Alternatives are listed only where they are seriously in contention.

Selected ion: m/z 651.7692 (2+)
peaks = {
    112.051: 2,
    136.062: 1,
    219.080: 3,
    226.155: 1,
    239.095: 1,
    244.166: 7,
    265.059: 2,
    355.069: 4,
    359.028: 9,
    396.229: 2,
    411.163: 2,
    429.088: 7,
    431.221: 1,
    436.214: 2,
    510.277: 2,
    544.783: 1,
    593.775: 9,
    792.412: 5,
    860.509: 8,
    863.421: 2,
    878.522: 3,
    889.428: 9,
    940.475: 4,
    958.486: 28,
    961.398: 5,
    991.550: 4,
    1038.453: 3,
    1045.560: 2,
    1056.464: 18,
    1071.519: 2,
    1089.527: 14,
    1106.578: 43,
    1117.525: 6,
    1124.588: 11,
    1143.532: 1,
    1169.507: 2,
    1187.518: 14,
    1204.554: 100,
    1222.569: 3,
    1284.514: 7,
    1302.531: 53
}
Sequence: DMPS[Phospho]PKRS[Phospho]PK
Confidence in the match: 99%
Elemental formula: C48H85N15O21P2S
Error: -0.1 ppm
Share of listed intensity explained: 35%
Backbone bonds with an ion: 4 of 9
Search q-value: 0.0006
Fragment ions: 244.166 [y2 +PK], 411.163 [y3 +S[Phospho]], 792.412 [y6 +PKR], 1056.464 [y8 +PS[Phospho]], 226.155 [y2-H2O], 431.221 [y7-H3PO4++], 958.486 [y8-H3PO4], 1038.453 [y8-H2O], 1089.527 [y9-H3PO4], 961.398 [b8-H3PO4], 219.080 [a2], 1302.531 [parent]

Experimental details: The sample derives from Exaiptasia diaphana. Recorded for this sample: material: whole anemones; extract: TiO2 phosphopeptide enrichment after high pH fractionation. The digesting enzyme was trypsin. Processing: isotope clusters collapsed and converted to charge 1; other peaks left as measured.